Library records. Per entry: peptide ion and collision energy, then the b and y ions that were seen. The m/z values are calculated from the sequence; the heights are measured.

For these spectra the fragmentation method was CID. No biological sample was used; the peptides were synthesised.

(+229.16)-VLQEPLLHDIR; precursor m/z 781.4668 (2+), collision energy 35
  288.203	60 (y2)
  329.239	14 (b1)
  403.230	2 (y3)
  442.323	13 (b2)
  540.289	4 (y4)
  570.381	17 (b3)
  580.355	4 (b8 2+)
  617.351	1 (y10 2+)
  637.869	20 (b9 2+)
  653.373	3 (y5)
  694.411	9 (b10 2+)
  699.424	51 (b4)
  766.457	3 (y6)
  796.477	2 (b5)
  863.510	46 (y7)
  909.561	11 (b6)
  992.552	13 (y8)
  1022.645	18 (b7)
  1120.611	12 (y9)
  1159.704	6 (b8)
  1233.695	26 (y10)
  1274.731	100 (b9)
  1387.815	5 (b10)

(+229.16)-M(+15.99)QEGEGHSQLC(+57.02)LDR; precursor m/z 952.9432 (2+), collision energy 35
  290.146	2 (y2)
  377.206	6 (b1)
  403.230	4 (y3)
  505.264	4 (b2)
  543.261	2 (y9 2+)
  563.261	21 (y4)
  615.275	4 (b9 2+)
  634.307	23 (b3)
  636.294	2 (y11 2+)
  671.817	4 (b10 2+)
  676.345	17 (y5)
  691.328	6 (b4)
  700.815	2 (y12 2+)
  751.832	4 (b11 2+)
  764.844	4 (y13 2+)
  804.403	19 (y6)
  808.374	4 (b12 2+)
  820.371	46 (b5)
  865.887	15 (b13 2+)
  877.392	25 (b6)
  891.435	62 (y7)
  1014.451	17 (b7)
  1028.494	19 (y8)
  1085.516	100 (y9)
  1101.483	6 (b8)
  1214.558	6 (y10)
  1229.542	8 (b9)
  1271.580	83 (y11)
  1342.626	10 (b10)
  1400.622	17 (y12)
  1528.681	15 (y13)
  1615.741	2 (b12)
  1730.768	52 (b13)

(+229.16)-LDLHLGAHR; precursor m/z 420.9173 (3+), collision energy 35
  175.119	8 (y1)
  277.164	5 (y5 2+)
  312.178	4 (y2)
  345.693	15 (y6 2+)
  354.716	45 (b4 2+)
  383.215	4 (y3)
  402.235	93 (y7 2+)
  411.258	12 (b5 2+)
  440.236	60 (y4)
  458.281	100 (b2)
  459.749	21 (y8 2+)
  475.287	4 (b7 2+)
  543.817	11 (b8 2+)
  553.320	49 (y5)
  571.365	30 (b3)
  708.424	7 (b4)

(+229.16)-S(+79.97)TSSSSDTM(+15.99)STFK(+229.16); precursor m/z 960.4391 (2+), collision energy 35
  376.276	100 (y1)
  397.169	28 (b1)
  498.216	5 (b2)
  523.344	77 (y2)
  585.248	9 (b3)
  624.392	43 (y3)
  624.803	17 (y9 2+)
  668.319	5 (y10 2+)
  672.280	7 (b4)
  711.424	83 (y4)
  711.835	33 (y11 2+)
  759.312	5 (b5)
  762.358	4 (y12 2+)
  846.344	21 (b6)
  858.459	36 (y5)
  961.371	2 (b7)
  1062.419	6 (b8)
  1074.534	35 (y7)
  1161.566	40 (y8)
  1209.454	6 (b9)
  1248.598	49 (y9)
  1296.486	7 (b10)
  1335.630	49 (y10)
  1422.662	28 (y11)
  1523.710	48 (y12)
  1544.603	14 (b12)

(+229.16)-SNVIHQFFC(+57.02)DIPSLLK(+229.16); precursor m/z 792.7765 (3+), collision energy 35
  376.276	13 (y1)
  390.732	2 (b5 2+)
  393.768	3 (y5 2+)
  454.761	11 (b6 2+)
  489.360	11 (y2)
  528.295	11 (b7 2+)
  530.314	4 (b3)
  587.839	3 (y8 2+)
  601.830	8 (b8 2+)
  602.444	9 (y3)
  643.398	11 (b4)
  681.845	7 (b9 2+)
  689.476	4 (y4)
  734.907	3 (y10 2+)
  739.358	100 (b10 2+)
  780.457	7 (b5)
  786.529	37 (y5)
  795.900	2 (b11 2+)
  844.427	1 (b12 2+)
  867.466	2 (y12 2+)
  887.943	2 (b13 2+)
  899.613	6 (y6)
  908.515	4 (b6)
  944.485	3 (b14 2+)
  1001.027	4 (b15 2+)
  1014.640	3 (y7)
  1055.583	2 (b7)
  1174.670	3 (y8)
  1321.739	2 (y9)
  1468.807	1 (y10)
  1590.794	2 (b11)

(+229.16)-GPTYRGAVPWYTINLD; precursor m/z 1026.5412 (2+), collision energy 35
  516.295	1 (b8 2+)
  564.822	2 (b9 2+)
  657.861	9 (b10 2+)
  738.367	2 (y6)
  739.393	21 (b11 2+)
  784.399	1 (y13 2+)
  789.917	26 (b12 2+)
  804.457	4 (b5)
  834.923	1 (y14 2+)
  846.459	26 (b13 2+)
  861.478	14 (b6)
  883.449	1 (y15 2+)
  903.480	100 (b14 2+)
  924.446	2 (y7)
  932.515	9 (b7)
  960.022	28 (b15 2+)
  1031.583	13 (b8)
  1120.567	1 (y9)
  1128.636	1 (b9)
  1314.716	6 (b10)
  1404.727	1 (y12)
  1477.779	7 (b11)
  1578.827	3 (b12)
  1691.911	3 (b13)
  1765.891	1 (y15)

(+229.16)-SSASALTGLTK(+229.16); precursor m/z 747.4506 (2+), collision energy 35
  317.202	14 (b1)
  374.742	2 (y5 2+)
  376.276	48 (y1)
  404.234	21 (b2)
  475.271	29 (b3)
  477.323	57 (y2)
  562.303	49 (b4)
  589.353	1 (y10 2+)
  590.407	19 (y3)
  633.341	100 (b5)
  647.429	77 (y4)
  748.477	7 (y5)
  847.472	49 (b7)
  861.561	55 (y6)
  904.494	26 (b8)
  932.598	32 (y7)
  1017.578	38 (b9)
  1019.630	44 (y8)
  1090.667	22 (y9)
  1118.625	26 (b10)
  1177.699	25 (y10)

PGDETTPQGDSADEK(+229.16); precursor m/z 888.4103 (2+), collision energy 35
  270.108	7 (b3)
  376.276	6 (y1)
  399.151	8 (b4)
  475.735	5 (y7 2+)
  505.318	25 (y2)
  539.764	5 (y8 2+)
  588.291	8 (y9 2+)
  601.246	4 (b6)
  620.345	8 (y3)
  638.815	2 (y10 2+)
  689.338	4 (y11 2+)
  698.299	5 (b7)
  753.860	5 (y12 2+)
  778.414	32 (y5)
  811.373	1 (y13 2+)
  826.358	18 (b8)
  839.884	7 (y14 2+)
  893.441	2 (y6)
  950.463	31 (y7)
  998.406	8 (b10)
  1085.438	4 (b11)
  1156.475	4 (b12)
  1175.574	100 (y9)
  1271.502	10 (b13)
  1276.622	12 (y10)
  1377.670	11 (y11)
  1400.545	3 (b14)
  1506.712	2 (y12)
  1621.739	2 (y13)

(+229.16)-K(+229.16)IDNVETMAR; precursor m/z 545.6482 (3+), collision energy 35
  175.119	13 (y1)
  246.156	2 (y2)
  294.218	6 (b1 2+)
  304.147	1 (y5 2+)
  350.760	7 (b2 2+)
  377.197	3 (y3)
  408.273	100 (b3 2+)
  465.295	19 (b4 2+)
  468.216	2 (y8 2+)
  478.244	17 (y4)
  514.829	30 (b5 2+)
  524.758	27 (y9 2+)
  579.350	35 (b6 2+)
  587.428	4 (b1)
  607.287	8 (y5)
  629.874	46 (b7 2+)
  695.394	24 (b8 2+)
  700.512	2 (b2)
  706.355	6 (y6)
  730.913	34 (b9 2+)
  815.539	2 (b3)
  820.398	41 (y7)
  935.425	9 (y8)
  1048.509	3 (y9)